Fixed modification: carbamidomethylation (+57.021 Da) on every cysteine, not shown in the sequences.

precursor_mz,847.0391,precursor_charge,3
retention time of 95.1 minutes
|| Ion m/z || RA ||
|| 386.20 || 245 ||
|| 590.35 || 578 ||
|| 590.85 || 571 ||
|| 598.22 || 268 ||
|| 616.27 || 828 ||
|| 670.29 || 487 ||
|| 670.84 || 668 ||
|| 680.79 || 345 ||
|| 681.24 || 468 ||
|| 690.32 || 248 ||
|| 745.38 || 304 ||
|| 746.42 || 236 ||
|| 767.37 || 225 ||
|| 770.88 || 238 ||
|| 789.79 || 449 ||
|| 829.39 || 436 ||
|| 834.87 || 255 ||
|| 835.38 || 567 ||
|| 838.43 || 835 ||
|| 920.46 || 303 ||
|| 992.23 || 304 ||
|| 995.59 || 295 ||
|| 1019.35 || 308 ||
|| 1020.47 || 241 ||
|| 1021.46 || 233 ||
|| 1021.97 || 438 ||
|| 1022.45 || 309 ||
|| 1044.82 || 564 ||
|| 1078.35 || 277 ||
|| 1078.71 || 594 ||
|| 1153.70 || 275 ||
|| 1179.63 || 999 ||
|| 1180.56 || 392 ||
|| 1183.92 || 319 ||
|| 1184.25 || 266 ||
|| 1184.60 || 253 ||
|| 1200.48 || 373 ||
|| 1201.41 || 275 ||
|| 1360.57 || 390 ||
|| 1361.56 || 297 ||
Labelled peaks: 590.35 = y11^2, 598.22 = b6-H2O, 616.27 = b6, 670.29 = y12^2, 681.24 = b12^2, 770.88 = y20^3, 835.38 = y8, 995.59 = y9, 1044.82 = b19^2, 1153.70 = b21^2, 1179.63 = y11, 1180.56 = y11 M+1, 1200.48 = b11, 1201.41 = b11 M+1, 1360.57 = b12, 1361.56 = b12 M+1
First choice: GGDMVRPGDWECPSCGLNVFASK (90%)
Explained intensity: 46%
Bond coverage: 8 of 22
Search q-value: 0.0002
Organism: Prymnesium parvum

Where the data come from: The sample was taken from Prymnesium parvum. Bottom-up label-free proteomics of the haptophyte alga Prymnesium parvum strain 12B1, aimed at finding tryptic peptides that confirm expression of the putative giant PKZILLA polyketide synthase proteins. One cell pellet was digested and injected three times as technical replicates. Sample details: strain: 12B1; material: lyophilized cell pellet; extract: tryptic peptides (urea/SDS lysate). Digestion of the proteins employed trypsin. Which instrument and fragmentation? Orbitrap Fusion and CID. MS2 resolution: low (0.5 m/z tolerance).